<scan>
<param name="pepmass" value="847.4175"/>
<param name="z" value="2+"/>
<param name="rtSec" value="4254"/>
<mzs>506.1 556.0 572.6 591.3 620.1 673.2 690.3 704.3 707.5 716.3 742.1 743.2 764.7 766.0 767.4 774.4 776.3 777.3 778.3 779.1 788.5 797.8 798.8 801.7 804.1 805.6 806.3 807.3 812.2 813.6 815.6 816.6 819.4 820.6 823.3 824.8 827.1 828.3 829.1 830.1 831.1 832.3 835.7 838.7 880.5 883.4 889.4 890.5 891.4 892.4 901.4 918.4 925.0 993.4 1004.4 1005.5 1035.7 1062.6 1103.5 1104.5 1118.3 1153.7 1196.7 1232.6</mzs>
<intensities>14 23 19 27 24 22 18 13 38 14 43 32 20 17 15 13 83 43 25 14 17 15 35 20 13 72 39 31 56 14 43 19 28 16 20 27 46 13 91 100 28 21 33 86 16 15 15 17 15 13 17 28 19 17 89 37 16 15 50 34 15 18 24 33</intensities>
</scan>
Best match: FSNLEVDLPAMMAQK, very likely
Molecular formula: C74H120N18O23S2; Monoisotopic mass: 1692.8215 Da; Explained intensity: 29%; Order not fixed by the main ion series: F1-L4, P9-K15
Matched peaks:
m/z 776.3: y7
m/z 889.4: y8
m/z 1004.4: y9
m/z 1103.5: y10
m/z 1232.6: y11
m/z 591.3: b5
m/z 690.3: b6
m/z 918.4: b8
m/z 901.4: b8-NH3
m/z 838.7: precursor-H2O++
m/z 777.3: y7 isotope
m/z 1005.5: y9 isotope
m/z 1104.5: y10 isotope

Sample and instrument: The proteins had been digested by trypsin. The technique used to fragment the peptides was CID. Fragment m/z values are accurate only to about 0.5.